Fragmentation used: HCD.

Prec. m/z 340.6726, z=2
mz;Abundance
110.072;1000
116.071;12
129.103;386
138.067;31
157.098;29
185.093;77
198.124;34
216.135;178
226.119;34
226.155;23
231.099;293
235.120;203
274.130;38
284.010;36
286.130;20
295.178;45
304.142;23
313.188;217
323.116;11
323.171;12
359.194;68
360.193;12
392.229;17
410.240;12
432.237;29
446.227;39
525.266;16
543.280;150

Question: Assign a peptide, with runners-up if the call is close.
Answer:
  HPSKPD (confidence 95%)

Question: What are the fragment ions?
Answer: 110.072: imm H | 157.098: int PS-CO | 185.093: int PS | 198.124: int SK-H2O | 216.135: int SK | 226.155: int KP | 231.099: y(2) | 235.120: b(2) | 295.178: int PSK-H2O | 304.142: b(3)-H2O | 313.188: int PSK | 359.194: y(3) | 410.240: int PSKP | 432.237: b(4)-H2O | 446.227: y(4) | 525.266: y(5)-H2O | 543.280: y(5)

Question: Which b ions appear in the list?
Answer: b2.

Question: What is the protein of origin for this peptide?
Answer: Histone-binding protein RBBP4 (RBBP4, Q09028), residues 157 to 162.

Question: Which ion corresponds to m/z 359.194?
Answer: m/z 359.194 corresponds to y(3), i.e. the last 3 residues (KPD), charge 1+.

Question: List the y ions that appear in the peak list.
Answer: y2, y3, y4 and y5.